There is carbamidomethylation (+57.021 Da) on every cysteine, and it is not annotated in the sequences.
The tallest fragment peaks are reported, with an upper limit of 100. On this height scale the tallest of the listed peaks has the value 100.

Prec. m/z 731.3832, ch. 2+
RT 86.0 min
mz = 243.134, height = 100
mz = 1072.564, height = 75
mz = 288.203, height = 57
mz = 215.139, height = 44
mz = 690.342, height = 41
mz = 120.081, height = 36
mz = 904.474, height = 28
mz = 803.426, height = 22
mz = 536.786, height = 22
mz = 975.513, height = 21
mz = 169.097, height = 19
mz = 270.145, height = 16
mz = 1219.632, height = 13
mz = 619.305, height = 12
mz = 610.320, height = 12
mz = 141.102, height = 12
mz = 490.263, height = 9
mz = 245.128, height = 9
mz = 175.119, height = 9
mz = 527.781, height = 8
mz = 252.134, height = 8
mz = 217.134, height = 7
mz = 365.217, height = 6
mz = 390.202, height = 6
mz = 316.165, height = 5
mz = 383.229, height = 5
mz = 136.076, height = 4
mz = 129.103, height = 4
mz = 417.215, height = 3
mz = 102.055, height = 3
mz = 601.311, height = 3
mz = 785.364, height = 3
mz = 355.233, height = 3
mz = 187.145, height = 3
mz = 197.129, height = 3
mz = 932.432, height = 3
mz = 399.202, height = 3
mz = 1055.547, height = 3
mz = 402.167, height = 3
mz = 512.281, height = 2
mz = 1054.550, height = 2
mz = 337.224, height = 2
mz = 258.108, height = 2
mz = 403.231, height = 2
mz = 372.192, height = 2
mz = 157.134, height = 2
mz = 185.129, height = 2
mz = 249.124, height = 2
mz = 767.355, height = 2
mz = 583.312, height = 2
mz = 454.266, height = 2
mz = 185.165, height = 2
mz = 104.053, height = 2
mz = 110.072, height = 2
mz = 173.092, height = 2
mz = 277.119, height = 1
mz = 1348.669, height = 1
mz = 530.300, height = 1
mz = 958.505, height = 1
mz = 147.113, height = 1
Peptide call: LEFPATIAESDLR 0.99
Modified residues: none; Molecular formula: C65H104N16O22; Theoretical neutral mass: 1460.7511 Da; Explained intensity: 92%; Bond coverage: 12 of 12; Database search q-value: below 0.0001; Protein match: ParB-like partition protein (Pden_5036, A1BC52); Residues whose order the peaks leave open: none
Peak identities: [(102.055, "immonium E"), (120.081, "immonium F"), (141.102, "internal PA-CO"), (157.134, "internal IA-CO"), (169.097, "internal PA"), (173.092, "internal AT"), (175.119, "y1"), (185.129, "internal IA"), (215.139, "a2"), (217.134, "internal FP-CO"), (243.134, "b2"), (245.128, "internal FP"), (249.124, "internal EF-CO"), (252.134, "internal PAT-H2O"), (270.145, "internal PAT"), (277.119, "internal EF"), (288.203, "y2"), (316.165, "internal FPA"), (372.192, "b3-H2O"), (383.229, "internal PATI"), (390.202, "b3"), (403.231, "y3"), (417.215, "internal FPAT"), (454.266, "internal PATIA"), (490.263, "y4"), (527.781, "y10-H2O^2+"), (536.786, "y10^2+"), (583.312, "internal PATIAE"), (601.311, "y11-H2O^2+"), (610.320, "y11^2+"), (619.305, "y5"), (690.342, "y6"), (803.426, "y7"), (904.474, "y8"), (975.513, "y9"), (1054.550, "y10-H2O"), (1055.547, "y10-NH3"), (1072.564, "y10"), (1219.632, "y11"), (1348.669, "y12")]

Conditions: The sample was prepared from Paracoccus denitrificans PD1222. The study asks how marine Proteobacteria assimilate glyoxylate derived from glycolate, and proposes the β-hydroxyaspartate cycle. The proteome of Paracoccus denitrificans grown on glycolate was compared with growth on succinate, with four replicate cultures per carbon source. The sample: strain: PD1222; material: cells; time: mid-exponential phase; extract: SDS lysate, tryptic peptides (SP3). Protease for the digest: trypsin. Analysis was carried out on Q Exactive.